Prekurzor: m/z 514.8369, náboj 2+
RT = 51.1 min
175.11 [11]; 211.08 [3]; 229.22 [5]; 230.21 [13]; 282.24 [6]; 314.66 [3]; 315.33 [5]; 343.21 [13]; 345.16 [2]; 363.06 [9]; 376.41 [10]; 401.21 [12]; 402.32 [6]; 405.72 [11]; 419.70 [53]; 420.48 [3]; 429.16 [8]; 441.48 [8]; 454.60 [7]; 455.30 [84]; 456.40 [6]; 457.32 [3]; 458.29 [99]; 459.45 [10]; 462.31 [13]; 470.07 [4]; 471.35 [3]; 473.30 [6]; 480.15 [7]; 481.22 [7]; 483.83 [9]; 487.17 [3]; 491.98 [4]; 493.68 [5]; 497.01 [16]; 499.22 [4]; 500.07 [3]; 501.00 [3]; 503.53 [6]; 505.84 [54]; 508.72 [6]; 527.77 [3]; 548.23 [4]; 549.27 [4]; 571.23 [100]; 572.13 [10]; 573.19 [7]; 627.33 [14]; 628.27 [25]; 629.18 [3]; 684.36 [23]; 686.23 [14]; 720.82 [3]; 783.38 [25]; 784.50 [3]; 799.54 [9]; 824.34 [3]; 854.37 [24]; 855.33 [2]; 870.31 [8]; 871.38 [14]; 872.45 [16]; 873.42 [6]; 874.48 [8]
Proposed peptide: (+229.16)-LLDIVAR (leaning)
Fragment annotation: y1 at 175.11; b1 at 343.21; y3 at 345.16; y4 at 458.29; y4 13C at 459.45; prec-H2O 2+ at 505.84; b3 at 571.23; b3 13C at 572.13; b4 at 684.36; y6 at 686.23; b5 at 783.38; b5 13C at 784.50; b6 at 854.37; b6 13C at 855.33

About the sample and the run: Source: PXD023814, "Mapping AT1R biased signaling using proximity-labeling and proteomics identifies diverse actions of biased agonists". Organism(s): Homo sapiens. The sample: material: cells (streptavidin-enriched proximity-labeled proteins); genotype: doxycycline-inducible AT1R-APEX overexpression; extract: biotin-streptavidin enrichment; method: TMT multiplexed labeling, Orbitrap. Proteins were cut into peptides with trypsin. Method used for fragmentation: CID. Fragment masses are of low resolution, good to about 0.5 m/z.